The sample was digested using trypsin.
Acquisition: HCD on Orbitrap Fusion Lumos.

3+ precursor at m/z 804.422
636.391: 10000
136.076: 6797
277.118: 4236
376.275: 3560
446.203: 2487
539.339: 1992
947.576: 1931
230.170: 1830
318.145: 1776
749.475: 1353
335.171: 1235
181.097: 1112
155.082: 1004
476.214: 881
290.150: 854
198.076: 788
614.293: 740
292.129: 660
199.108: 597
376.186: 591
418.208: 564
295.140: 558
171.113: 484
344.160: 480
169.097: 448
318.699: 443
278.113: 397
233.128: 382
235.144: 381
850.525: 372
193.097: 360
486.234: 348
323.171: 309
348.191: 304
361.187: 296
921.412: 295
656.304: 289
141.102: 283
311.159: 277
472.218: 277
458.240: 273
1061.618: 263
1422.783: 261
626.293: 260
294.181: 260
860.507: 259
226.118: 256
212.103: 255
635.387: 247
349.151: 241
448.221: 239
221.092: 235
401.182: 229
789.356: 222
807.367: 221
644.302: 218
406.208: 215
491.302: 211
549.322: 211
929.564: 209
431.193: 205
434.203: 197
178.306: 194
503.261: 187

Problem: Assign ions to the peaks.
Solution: 136.08 immonium Y, 141.10 int PA-28, 155.08 int PG, 169.10 int PA, 171.11 int PT-28, 181.10 int PT-18, 193.10 int GY-28, 199.11 int PT, 212.10 int NP, 221.09 int GY, 226.12 int QP, 230.17 intact tag, 277.12 b2, 278.11 int YN, 292.13 int YQ, 318.15 int PGY, 318.70 y3(2+), 323.17 int PAPG, 348.19 a3, 349.15 int GYQ, 376.19 b3, 376.28 y1, 446.20 int PGYQ, 476.21 int PTYN, 486.23 int PAPGY, 539.34 y2, 614.29 int PAPGYQ, 636.39 y3, 644.30 int PGYQPT, 749.48 y4, 850.53 y5, 929.56 y6-18, 947.58 y6, 1061.62 y7, 1422.78 y10

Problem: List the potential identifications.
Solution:
1. [+42.0106]-AYVPAPGYQPTYNPTLPYK[+229.1629] | 0.99

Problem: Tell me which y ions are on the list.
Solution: y1, y2, y3, y4, y5, y6, y7 and y10.

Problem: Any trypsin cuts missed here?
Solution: Zero.

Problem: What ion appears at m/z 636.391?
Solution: You are looking at y3 at m/z 636.391, which corresponds to the last 3 residues (PYK), charge 1+.

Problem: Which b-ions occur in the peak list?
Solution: b2 and b3.